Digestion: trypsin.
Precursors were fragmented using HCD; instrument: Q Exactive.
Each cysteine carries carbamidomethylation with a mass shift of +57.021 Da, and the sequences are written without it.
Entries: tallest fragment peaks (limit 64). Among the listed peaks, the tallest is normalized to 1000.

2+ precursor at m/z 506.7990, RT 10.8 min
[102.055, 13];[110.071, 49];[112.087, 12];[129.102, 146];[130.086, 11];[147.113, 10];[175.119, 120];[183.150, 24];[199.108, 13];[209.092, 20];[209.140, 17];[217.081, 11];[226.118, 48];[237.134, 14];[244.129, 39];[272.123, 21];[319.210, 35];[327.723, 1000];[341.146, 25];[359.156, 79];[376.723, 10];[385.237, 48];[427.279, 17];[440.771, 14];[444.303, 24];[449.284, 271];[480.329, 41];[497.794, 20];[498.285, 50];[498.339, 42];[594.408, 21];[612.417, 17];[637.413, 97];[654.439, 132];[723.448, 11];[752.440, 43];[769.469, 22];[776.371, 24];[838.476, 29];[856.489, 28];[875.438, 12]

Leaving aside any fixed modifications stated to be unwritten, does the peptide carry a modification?
Negative.

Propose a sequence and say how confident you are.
{"DKDPILRR": "99%"}

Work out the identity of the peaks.
mz,ion
175.119,y1
444.303,y3
654.439,y5
327.723,y5²⁺
769.469,y6
385.237,y6²⁺
449.284,y7²⁺
244.129,b2
359.156,b3
838.476,b7
427.279,y3-NH3
637.413,y5-NH3
319.210,y5-NH3²⁺
752.440,y6-NH3
376.723,y6-NH3²⁺
440.771,y7-NH3²⁺
226.118,b2-H2O
341.146,b3-H2O
497.794,precursor-H2O²⁺
498.285,precursor-NH3²⁺
480.329,internal-PILR
112.087,R-NH3 immonium

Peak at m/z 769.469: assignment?
m/z 769.469 is labelled y6, which refers to the last 6 residues (DPILRR), charge 1+.

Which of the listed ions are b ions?
b2, b3 and b7.